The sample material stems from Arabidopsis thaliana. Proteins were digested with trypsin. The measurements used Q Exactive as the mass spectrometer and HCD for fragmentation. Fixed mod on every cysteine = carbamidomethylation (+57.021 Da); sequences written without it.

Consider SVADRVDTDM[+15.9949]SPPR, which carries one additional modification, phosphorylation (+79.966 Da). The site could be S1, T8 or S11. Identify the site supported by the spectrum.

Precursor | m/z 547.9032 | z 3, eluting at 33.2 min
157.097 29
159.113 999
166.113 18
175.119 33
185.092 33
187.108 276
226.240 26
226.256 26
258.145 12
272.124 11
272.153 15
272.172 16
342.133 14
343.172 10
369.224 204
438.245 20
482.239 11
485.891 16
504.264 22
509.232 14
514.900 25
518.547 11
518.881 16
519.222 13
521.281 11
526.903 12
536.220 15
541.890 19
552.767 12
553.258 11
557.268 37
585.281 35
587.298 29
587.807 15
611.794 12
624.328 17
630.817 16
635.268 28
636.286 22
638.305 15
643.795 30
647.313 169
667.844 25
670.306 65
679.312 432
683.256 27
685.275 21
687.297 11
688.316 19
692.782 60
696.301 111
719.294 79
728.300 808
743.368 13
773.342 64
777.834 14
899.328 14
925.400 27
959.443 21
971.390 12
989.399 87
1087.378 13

S11 is the site: SVADRVDTDM[+15.9949]S[+79.9663]PPR. What is seen for y4+ at 536.220, y5+ at 683.256 and b9+ at 959.443 fits S11 and does not fit T8. A fit to b2+ at 187.108, y11++ at 692.782 and y12++ at 728.300 is obtained with S11 and not with S1.

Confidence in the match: almost certain, 99%
Fragment assignments:
ion	m/z
a2+	159.113
y1+	175.119
b2+	187.108
b3+	258.145
y2+	272.172
y5++	342.133
int ADR	343.172
y3+	369.224
y4-H3PO4+	438.245
y4+	536.220
y5-H3PO4+	585.281
y10++	635.268
y11-H3PO4++	643.795
y12-H3PO4++	679.312
y5+	683.256
y11++	692.782
y12-CH4SO++	696.301
y12-H2O++	719.294
y12++	728.300
b7+	743.368
y13++	777.834
y7+	899.328
b9+	959.443